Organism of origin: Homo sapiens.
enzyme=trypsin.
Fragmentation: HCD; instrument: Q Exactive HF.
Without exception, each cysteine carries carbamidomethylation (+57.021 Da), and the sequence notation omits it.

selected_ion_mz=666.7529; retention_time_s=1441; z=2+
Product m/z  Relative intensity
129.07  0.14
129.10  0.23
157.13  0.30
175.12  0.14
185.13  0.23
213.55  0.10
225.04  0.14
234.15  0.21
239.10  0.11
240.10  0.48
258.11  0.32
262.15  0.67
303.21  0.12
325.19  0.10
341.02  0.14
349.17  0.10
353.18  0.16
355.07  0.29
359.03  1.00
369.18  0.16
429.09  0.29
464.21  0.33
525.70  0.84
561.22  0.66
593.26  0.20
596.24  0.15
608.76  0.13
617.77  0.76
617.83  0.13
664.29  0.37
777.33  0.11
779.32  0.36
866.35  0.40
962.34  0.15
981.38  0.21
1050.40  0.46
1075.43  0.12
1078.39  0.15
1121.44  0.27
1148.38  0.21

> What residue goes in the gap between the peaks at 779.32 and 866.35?
Measured gap 87.03 versus residue mass 87.03: a match to serine (S).

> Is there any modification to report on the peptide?
Yes, this peptide has phosphorylation on S3.

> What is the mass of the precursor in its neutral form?
Using (m/z − 1.00728) × 2, the mass is 1331.491 Da.

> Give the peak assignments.
m/z 157.13: a2
m/z 175.12: y1
m/z 185.13: b2
m/z 262.15: y2
m/z 369.18: b4-H3PO4
m/z 464.21: y4
m/z 525.70: y10-H3PO4^2
m/z 561.22: y11-H3PO4^2
m/z 593.26: y5
m/z 617.77: p-H3PO4^2
m/z 664.29: y6
m/z 779.32: y7
m/z 866.35: y8
m/z 981.38: y9
m/z 1050.40: y10-H3PO4
m/z 1121.44: y11-H3PO4
m/z 1148.38: y10

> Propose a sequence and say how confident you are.
1) LAS(ph)DSDAESDSR (99%)

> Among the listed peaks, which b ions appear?
b2.

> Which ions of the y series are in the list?
y1, y2, y4, y5, y6, y7, y8, y9 and y10.